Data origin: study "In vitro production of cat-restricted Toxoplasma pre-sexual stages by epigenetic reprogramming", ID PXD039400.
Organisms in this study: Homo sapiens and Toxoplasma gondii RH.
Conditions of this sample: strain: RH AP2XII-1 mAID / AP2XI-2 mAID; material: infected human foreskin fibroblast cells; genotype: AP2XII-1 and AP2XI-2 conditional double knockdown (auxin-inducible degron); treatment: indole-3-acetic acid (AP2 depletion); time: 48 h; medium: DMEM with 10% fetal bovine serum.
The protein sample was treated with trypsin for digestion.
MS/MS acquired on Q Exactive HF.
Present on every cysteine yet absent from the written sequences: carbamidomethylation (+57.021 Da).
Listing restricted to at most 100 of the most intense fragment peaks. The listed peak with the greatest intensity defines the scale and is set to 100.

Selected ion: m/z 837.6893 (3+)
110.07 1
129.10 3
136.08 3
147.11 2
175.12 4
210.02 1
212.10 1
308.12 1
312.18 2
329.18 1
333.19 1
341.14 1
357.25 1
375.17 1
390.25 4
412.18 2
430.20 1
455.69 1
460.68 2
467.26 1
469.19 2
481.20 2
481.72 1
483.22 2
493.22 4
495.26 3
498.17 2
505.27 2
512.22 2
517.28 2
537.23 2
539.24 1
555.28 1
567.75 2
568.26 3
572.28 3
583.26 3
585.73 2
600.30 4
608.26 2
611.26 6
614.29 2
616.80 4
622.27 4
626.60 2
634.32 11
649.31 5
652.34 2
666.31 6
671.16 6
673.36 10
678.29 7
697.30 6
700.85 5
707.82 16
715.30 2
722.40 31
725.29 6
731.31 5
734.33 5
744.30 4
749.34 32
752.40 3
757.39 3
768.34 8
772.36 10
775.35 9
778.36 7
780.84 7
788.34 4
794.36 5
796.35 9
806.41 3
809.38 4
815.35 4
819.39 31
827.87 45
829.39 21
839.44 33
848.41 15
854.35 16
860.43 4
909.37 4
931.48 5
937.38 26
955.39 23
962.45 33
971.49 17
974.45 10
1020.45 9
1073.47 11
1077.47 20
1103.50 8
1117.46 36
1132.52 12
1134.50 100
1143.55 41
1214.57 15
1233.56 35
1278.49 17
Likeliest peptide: GMHGDLNETYCVGDNVDEDSKR
ID confidence: 0.99
Mods: only the fixed ones
Elemental formula: C100H155N31O41S2
Calculated mass: 2510.0438 Da
Mass error: +0.9 ppm
Matched intensity: 44%
Cleavages seen: 15 of 21
Explained peaks: {"imm H": 110.07, "imm Y": 136.08, "y_1": 175.12, "b_3-H2O": 308.12, "y_6²⁺": 375.17, "y_3": 390.25, "b_9-H2O²⁺": 469.19, "y_8²⁺": 481.72, "b_5": 498.17, "y_4": 505.27, "y_9²⁺": 539.24, "y_10²⁺": 567.75, "a_6": 583.26, "b_6": 611.26, "y_5": 634.32, "y_12²⁺": 697.30, "y_6": 749.34, "y_7": 848.41, "b_8": 854.35, "b_9-H2O": 937.38, "b_9": 955.39, "y_8": 962.45, "y_9": 1077.47, "y_10-NH3": 1117.46, "y_10": 1134.50, "y_11": 1233.56, "b_11": 1278.49}